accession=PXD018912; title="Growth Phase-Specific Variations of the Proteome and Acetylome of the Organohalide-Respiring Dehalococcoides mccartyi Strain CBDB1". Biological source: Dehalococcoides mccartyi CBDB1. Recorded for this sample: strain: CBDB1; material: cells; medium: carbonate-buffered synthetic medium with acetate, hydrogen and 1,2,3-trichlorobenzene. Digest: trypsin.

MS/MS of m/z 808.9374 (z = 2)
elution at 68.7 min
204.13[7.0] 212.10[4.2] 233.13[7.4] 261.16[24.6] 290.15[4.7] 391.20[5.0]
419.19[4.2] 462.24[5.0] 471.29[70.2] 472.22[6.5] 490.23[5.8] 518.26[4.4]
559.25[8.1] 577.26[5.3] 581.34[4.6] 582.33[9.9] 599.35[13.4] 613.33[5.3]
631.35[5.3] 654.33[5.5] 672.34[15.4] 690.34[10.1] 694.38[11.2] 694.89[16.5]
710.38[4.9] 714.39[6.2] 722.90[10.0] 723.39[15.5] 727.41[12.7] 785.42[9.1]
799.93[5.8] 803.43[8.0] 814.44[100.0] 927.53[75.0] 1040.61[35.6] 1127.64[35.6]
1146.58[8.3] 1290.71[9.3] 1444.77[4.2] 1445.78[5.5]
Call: ATGPYSLISQQPLGGK - very strong, 99%
Mods: none | Monoisotopic mass: 1615.8570 Da | Organism: Dehalococcoides mccartyi | Observed mass: 1615.860 Da | Stretches of unproven order: A1-T2, P12-L13, G15-K16
Fragment annotation:
| m/z | ion |
|---|---|
| 204.13 | y2 |
| 212.10 | b3-H2O |
| 261.16 | y3 |
| 419.19 | TGPY internal |
| 462.24 | a5 |
| 471.29 | y5 |
| 472.22 | b5-H2O |
| 490.23 | b5 |
| 559.25 | b6-H2O |
| 577.26 | b6 |
| 582.33 | y6-NH3 |
| 599.35 | y6 |
| 672.34 | b7-H2O |
| 690.34 | b7 |
| 694.38 | y13(2+) |
| 694.89 | y13(2+) 13C |
| 710.38 | y7-NH3 |
| 714.39 | y14-NH3(2+) |
| 722.90 | y14(2+) |
| 723.39 | y14(2+) 13C |
| 727.41 | y7 |
| 785.42 | b8-H2O |
| 799.93 | precursor-H2O(2+) |
| 803.43 | b8 |
| 814.44 | y8 |
| 927.53 | y9 |
| 1040.61 | y10 |
| 1127.64 | y11 |
| 1146.58 | b11 |
| 1290.71 | y12 |
| 1444.77 | y14 |
| 1445.78 | y14 13C |